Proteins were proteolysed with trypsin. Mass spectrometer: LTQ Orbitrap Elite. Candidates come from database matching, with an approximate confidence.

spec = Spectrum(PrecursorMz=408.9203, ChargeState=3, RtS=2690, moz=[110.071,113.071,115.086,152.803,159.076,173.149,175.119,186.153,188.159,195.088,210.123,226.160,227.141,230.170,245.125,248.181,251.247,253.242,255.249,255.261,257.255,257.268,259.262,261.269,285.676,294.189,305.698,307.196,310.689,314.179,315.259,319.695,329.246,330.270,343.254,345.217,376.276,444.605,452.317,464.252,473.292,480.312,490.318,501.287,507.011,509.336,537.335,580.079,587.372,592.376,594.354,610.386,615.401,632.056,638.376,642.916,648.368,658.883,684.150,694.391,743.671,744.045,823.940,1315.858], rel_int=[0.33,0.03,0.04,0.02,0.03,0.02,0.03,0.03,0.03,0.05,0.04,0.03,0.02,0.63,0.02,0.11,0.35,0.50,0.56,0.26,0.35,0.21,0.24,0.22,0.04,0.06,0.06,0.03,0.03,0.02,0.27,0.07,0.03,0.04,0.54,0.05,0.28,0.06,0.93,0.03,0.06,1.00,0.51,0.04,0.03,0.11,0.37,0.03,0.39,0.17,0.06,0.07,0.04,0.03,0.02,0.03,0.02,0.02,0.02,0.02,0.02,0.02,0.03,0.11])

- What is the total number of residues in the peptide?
  Peptide length = 7 residues.

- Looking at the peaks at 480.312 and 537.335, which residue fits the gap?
  The gap equals 57.023 and corresponds to glycine (G), which has a residue mass of 57.021.

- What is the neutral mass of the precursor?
  First m/z − 1.00728, then × 3: 1223.739 Da.

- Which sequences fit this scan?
  - (tmt)-LHGTPNK(tmt), probability 98%

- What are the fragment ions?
  110.071: H immonium | 159.076: int(GT) | 195.088: int(HG) | 230.170: whole tag | 285.676: y3-17(2+) | 294.189: y3(2+) | 310.689: b4-18(2+) | 315.259: a1 | 319.695: b4(2+) | 343.254: b1 | 376.276: y1 | 452.317: a2 | 473.292: y2-17 | 480.312: b2 | 490.318: y2 | 509.336: a3 | 537.335: b3 | 587.372: y3 | 610.386: a4 | 638.376: b4

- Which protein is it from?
  aconitate hydratase (A0A3Q2DEW0), residues 251 to 257.

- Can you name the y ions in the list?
  y1, y2 and y3.